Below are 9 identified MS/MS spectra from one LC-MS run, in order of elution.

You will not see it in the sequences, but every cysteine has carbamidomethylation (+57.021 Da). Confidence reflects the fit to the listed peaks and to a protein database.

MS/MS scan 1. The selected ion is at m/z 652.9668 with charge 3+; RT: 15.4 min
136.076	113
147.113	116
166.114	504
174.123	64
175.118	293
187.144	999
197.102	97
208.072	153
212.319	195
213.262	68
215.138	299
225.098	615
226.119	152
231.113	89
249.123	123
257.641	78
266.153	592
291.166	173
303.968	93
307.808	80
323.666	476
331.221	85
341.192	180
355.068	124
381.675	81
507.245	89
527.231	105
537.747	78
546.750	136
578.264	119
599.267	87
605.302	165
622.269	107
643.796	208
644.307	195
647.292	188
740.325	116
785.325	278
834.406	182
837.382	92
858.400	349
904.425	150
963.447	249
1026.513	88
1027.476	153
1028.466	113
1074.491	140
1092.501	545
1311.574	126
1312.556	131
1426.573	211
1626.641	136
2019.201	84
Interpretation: SHPRPAEEYEDDAERR
Estimated confidence: strong
PTMs: none
Monoisotopic mass: 1955.8722 Da
Intensity explained: 42%
Residues whose order the peaks leave open: S1-H2, P3-R4, P5-E8, Y9-D11, A13-E14
Annotation: 225.098 (b2); 266.153 (y4++); 166.114 (y2++); 323.666 (y5++); 858.400 (y14-NH3++); 175.118 (y1); 1426.573 (b12); 647.292 (precursor-NH3+++); 904.425 (b8); 1626.641 (b14); 1311.574 (b11); 578.264 (y14+++); 740.325 (y12++); 136.076 (Y immonium); 527.231 (y8++); 197.102 (a2); 231.113 (b4-NH3++); 331.221 (y2); 257.641 (y4-NH3++)

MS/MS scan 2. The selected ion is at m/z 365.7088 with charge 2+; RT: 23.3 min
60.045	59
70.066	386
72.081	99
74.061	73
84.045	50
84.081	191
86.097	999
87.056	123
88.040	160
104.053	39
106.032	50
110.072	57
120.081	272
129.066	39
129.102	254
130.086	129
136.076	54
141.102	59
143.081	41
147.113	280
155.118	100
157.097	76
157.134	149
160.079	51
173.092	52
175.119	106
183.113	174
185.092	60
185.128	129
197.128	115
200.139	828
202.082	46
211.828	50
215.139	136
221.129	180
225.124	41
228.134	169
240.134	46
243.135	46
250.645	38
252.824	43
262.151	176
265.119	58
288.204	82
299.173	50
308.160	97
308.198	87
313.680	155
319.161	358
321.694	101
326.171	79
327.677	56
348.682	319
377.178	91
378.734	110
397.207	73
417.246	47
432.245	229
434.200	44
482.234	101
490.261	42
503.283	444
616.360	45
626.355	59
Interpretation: NLALGDK
Estimated confidence: very strong
PTMs: none
Monoisotopic mass: 729.4021 Da
Intensity explained: 51%
Residues whose order the peaks leave open: G5-D6
Annotation: 86.097 (L/I immonium); 200.139 (a2); 503.283 (y5); 319.161 (y3); 147.113 (y1); 129.102 (y1-H2O); 432.245 (y4); 84.081 (K-NH3 immonium); 228.134 (b2); 88.040 (D immonium); 157.134 (int(LA-CO)); 130.086 (y1-NH3); 185.128 (int(LA)); 87.056 (a1); 299.173 (b3); 616.360 (y6)

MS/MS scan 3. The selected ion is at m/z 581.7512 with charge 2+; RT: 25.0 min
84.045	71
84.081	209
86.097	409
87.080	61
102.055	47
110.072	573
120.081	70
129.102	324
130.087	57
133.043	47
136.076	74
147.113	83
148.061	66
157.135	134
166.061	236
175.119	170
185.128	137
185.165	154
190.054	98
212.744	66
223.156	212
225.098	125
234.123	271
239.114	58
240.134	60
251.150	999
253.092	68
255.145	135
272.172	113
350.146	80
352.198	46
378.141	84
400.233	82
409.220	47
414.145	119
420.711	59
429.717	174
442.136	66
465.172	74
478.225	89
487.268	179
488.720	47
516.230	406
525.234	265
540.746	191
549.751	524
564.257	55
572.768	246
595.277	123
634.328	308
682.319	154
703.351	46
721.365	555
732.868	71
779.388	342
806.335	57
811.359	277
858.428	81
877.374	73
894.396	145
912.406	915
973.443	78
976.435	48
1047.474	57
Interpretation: [+42.0106]-M[+15.9949]DHSFSGAPR
Estimated confidence: very strong
PTMs: acetylation on the N-terminus and oxidation on M1
Monoisotopic mass: 1161.4873 Da
Intensity explained: 33%
Residues whose order the peaks leave open: G7-A8
Annotation: 110.072 (H immonium); 721.365 (y7); 549.751 (precursor-CH4SO++); 634.328 (y6); 487.268 (y5); 429.717 (y8++); 175.119 (y1); 255.145 (y2-NH3); 414.145 (a3); 272.172 (y2); 190.054 (b1); 478.225 (y9-H2O++); 378.141 (b3-CH4SO); 400.233 (y4); 858.428 (y8); 973.443 (y9); 465.172 (b4-CH4SO); 120.081 (F immonium); 442.136 (b3); 420.711 (y8-H2O++); 703.351 (y7-H2O)
Probably mixed in: LHTESGEFSR (2+), giving 251.150 (b2); 352.198 (b3); 409.220 (y3); 682.319 (y6); 811.359 (y7); 912.406 (y8)

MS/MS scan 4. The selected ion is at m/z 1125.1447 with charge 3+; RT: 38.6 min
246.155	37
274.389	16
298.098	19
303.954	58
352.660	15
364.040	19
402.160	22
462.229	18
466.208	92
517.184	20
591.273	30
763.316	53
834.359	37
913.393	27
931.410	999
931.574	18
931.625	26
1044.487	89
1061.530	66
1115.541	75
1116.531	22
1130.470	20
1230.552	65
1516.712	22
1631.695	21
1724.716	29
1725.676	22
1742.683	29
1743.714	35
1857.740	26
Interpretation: EAEGEGNTGSDHQSTELDGTQDAIPAGDESEAR
Estimated confidence: strong
PTMs: none
Monoisotopic mass: 3372.4098 Da
Intensity explained: 84%
Residues whose order the peaks leave open: E1-L17, G19-Q21, G27-D28, S30-E31, A32-R33
Annotation: 931.410 (y9); 466.208 (y9++); 1044.487 (y10); 1115.541 (y11); 1230.552 (y12); 763.316 (y7); 246.155 (y2); 834.359 (y8); 591.273 (y5); 1742.683 (b17); 1724.716 (b17-H2O); 913.393 (y9-H2O); 1857.740 (b18); 1725.676 (b17-NH3); 1516.712 (y15); 402.160 (int(EGNT)); 1631.695 (y16); 462.229 (y4)

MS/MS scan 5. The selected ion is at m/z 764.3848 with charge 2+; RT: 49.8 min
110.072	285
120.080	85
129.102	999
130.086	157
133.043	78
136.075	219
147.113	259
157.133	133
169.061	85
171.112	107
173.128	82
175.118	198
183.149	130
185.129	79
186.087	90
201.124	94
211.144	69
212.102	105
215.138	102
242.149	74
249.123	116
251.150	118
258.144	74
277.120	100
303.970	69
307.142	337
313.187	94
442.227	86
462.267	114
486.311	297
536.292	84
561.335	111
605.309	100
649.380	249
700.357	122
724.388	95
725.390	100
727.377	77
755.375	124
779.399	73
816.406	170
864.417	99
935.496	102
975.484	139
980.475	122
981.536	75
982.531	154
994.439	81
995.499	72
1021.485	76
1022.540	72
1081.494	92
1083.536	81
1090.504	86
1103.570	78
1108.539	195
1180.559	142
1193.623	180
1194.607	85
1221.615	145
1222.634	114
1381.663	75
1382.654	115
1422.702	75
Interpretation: EFVSDRFVQICK
Estimated confidence: strong
PTMs: only the fixed ones
Monoisotopic mass: 1526.7551 Da
Intensity explained: 35%
Residues whose order the peaks leave open: E1-F2, V3-V8
Annotation: 129.102 (y1-H2O); 307.142 (y2); 147.113 (y1); 1108.539 (b9); 1193.623 (a10); 130.086 (y1-NH3); 1221.615 (b10); 755.375 (precursor-H2O++); 980.475 (b8); 249.123 (a2); 277.120 (b2); 120.080 (F immonium); 133.043 (C(cam) immonium); 1381.663 (b11)

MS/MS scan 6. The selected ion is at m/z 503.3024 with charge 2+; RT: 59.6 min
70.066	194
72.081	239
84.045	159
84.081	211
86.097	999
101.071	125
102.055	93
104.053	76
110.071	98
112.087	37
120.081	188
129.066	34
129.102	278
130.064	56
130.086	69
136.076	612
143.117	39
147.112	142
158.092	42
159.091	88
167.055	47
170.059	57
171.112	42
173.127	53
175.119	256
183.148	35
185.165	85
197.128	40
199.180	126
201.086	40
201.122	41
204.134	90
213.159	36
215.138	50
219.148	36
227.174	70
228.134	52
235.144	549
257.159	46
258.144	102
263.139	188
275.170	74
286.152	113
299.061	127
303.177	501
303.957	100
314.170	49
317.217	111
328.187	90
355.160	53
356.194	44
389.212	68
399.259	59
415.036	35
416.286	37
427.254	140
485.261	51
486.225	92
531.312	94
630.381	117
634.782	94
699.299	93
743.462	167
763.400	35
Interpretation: YVIVDVIGK
Estimated confidence: very strong
PTMs: none
Monoisotopic mass: 1004.5906 Da
Intensity explained: 54%
Residues whose order the peaks leave open: Y1-V2
Annotation: 86.097 (L/I immonium); 136.076 (Y immonium); 235.144 (a2); 129.102 (y1-H2O); 72.081 (V immonium); 84.081 (K-NH3 immonium); 263.139 (b2); 743.462 (y7); 147.112 (y1); 427.254 (int(VIVD)); 630.381 (y6); 317.217 (y3); 531.312 (y5); 328.187 (int(IVD)); 204.134 (y2); 185.165 (int(VI-CO)); 130.086 (y1-NH3); 399.259 (y4-NH3); 314.170 (int(VDV)); 171.112 (int(IG)); 143.117 (int(IG-CO)); 416.286 (y4); 213.159 (int(VI))

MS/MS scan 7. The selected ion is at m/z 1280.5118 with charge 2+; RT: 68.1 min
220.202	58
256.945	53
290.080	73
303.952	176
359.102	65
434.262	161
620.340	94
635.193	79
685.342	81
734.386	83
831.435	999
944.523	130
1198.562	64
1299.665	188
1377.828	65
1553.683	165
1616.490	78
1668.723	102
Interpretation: CESEEQEDGGGCYDIPNWSSLK
Estimated confidence: strong
PTMs: only the fixed ones
Monoisotopic mass: 2559.0166 Da
Intensity explained: 75%
Residues whose order the peaks leave open: C1-E2, S3-E5, Q6-E7, G9-D14, S19-K22
Annotation: 831.435 (y7); 1553.683 (y14); 434.262 (y4); 944.523 (y8); 1668.723 (y15); 620.340 (y5); 734.386 (y6); 635.193 (b5); 1616.490 (b14); 290.080 (b2); 359.102 (b3-H2O)

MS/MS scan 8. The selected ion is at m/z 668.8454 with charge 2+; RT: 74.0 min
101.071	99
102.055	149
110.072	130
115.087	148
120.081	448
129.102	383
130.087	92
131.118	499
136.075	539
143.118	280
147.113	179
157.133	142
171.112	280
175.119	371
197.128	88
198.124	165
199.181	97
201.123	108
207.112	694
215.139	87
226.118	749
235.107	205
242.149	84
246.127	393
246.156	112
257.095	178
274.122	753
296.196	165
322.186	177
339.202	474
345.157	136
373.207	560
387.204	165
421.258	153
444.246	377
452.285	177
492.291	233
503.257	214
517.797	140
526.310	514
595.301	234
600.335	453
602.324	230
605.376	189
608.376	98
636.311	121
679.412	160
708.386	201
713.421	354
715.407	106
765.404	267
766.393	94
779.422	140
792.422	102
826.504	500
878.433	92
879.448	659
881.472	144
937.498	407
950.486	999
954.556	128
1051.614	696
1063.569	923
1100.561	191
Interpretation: LCLANCLAVFR
Estimated confidence: very strong
PTMs: only the fixed ones
Monoisotopic mass: 1335.6791 Da
Intensity explained: 32%
Residues whose order the peaks leave open: L1-C2
Annotation: 950.486 (y8); 1063.569 (y9); 274.122 (b2); 879.448 (y7); 120.081 (F immonium); 246.127 (a2); 175.119 (y1); 765.404 (y6); 492.291 (y4); 605.376 (y5); 322.186 (y2); 387.204 (b3); 421.258 (y3); 345.157 (int(CLA))
Probably mixed in: GLIPQLIGVAPEK (2+), giving 147.113 (y1); 171.112 (b2); 373.207 (y3); 444.246 (y4); 600.335 (y6); 713.421 (y7); 826.504 (y8); 954.556 (y9); 1051.614 (y10)

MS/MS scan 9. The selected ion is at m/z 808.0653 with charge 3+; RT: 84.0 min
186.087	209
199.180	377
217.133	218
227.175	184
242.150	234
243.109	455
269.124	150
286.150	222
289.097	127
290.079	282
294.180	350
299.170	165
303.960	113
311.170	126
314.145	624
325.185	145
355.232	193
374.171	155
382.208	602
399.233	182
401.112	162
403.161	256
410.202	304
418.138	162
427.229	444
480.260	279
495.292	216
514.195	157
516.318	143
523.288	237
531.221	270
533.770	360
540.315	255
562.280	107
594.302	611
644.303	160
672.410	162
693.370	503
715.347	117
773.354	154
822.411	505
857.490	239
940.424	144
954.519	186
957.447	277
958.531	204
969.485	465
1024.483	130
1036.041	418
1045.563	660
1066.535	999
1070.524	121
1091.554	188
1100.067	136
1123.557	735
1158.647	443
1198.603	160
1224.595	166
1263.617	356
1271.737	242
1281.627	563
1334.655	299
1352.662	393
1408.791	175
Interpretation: GANALLQCEIAGTGPFEVNWFK
Estimated confidence: very strong
PTMs: only the fixed ones
Monoisotopic mass: 2421.1787 Da
Intensity explained: 67%
Residues whose order the peaks leave open: G1-N3, Q7-E9, F21-K22
Annotation: 1066.535 (y8); 1123.557 (y9); 314.145 (b4); 594.302 (y4); 1281.627 (y11); 822.411 (y6); 693.370 (y5); 969.485 (y7); 243.109 (b3); 427.229 (b5); 1352.662 (y12); 199.180 (int(LL-CO)); 533.770 (y8++); 1263.617 (y11-H2O); 294.180 (y2); 410.202 (b5-NH3); 1334.655 (y12-H2O); 290.079 (int(CE)); 480.260 (y3); 957.447 (b9); 531.221 (int(LQCE)); 540.315 (b6); 523.288 (b6-NH3); 242.150 (int(LQ)); 286.150 (a4); 186.087 (int(AN)); 355.232 (int(LLQ)); 227.175 (int(LL)); 399.233 (a5); 1224.595 (y10); 299.170 (int(NAL)); 418.138 (int(QCE)); 374.171 (int(PFE)); 940.424 (b9-NH3); 289.097 (int(QC)); 1070.524 (b10); 562.280 (y9++)

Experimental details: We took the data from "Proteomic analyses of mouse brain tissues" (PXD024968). Sample species: Mus musculus. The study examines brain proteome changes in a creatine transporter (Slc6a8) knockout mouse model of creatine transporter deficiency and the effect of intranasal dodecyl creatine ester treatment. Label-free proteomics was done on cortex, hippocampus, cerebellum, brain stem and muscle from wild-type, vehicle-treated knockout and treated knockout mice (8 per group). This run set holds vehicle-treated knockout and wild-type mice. Tissue proteins run briefly into an SDS-PAGE gel, single band excised, trypsin digested; label-free shotgun LC-MS/MS on a Q Exactive HF; Mascot search against mouse SwissProt. Digestion of the proteins employed trypsin. Peptides were fragmented with HCD and the spectra were recorded on Q Exactive HF.